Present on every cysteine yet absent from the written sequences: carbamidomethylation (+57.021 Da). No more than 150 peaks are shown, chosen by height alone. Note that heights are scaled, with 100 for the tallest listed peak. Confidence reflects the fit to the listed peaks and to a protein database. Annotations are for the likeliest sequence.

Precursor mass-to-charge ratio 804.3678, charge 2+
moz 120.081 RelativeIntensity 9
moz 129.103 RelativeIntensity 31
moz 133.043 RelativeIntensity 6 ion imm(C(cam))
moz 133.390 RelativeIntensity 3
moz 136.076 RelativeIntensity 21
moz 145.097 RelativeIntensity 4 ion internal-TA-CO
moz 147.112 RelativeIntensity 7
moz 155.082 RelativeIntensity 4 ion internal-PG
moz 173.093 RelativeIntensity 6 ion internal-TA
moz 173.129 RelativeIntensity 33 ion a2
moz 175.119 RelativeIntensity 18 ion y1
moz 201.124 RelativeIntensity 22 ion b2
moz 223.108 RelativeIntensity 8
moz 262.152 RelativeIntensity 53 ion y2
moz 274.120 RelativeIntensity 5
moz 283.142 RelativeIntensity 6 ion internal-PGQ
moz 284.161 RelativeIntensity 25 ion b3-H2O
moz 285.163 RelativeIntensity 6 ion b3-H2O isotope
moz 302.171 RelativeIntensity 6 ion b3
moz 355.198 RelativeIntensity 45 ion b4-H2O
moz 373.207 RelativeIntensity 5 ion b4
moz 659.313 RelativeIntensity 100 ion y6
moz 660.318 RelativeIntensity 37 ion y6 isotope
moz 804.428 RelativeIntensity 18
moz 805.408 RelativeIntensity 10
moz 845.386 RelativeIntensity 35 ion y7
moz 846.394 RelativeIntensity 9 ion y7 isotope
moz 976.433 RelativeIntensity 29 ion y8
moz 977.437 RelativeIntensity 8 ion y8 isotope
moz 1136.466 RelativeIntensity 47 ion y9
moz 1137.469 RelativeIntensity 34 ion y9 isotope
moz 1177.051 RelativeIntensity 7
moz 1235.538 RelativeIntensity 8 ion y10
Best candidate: SLTAVCMWPGQDSR - very high, 99%
Modifications: only the fixed ones
Formula: C67H106N20O22S2
Monoisotopic mass: 1606.7232 Da
Bond coverage: 9 of 13
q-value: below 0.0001
From protein: Equilibrative nucleoside transporter 1 (Slc29a1, Q9JIM1)
Species: Mus musculus
Measured neutral mass: 1606.721 Da
Stretches of unproven order: S1-L2, P9-D12

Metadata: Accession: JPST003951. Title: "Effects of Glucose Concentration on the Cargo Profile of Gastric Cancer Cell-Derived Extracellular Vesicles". Organism(s): Mus musculus. Experimental condition: strain: GAN-KP gastric cancer cells; material: extracellular vesicles from conditioned medium. Protease: trypsin. The mass spectrometer used for acquisition was Q Exactive.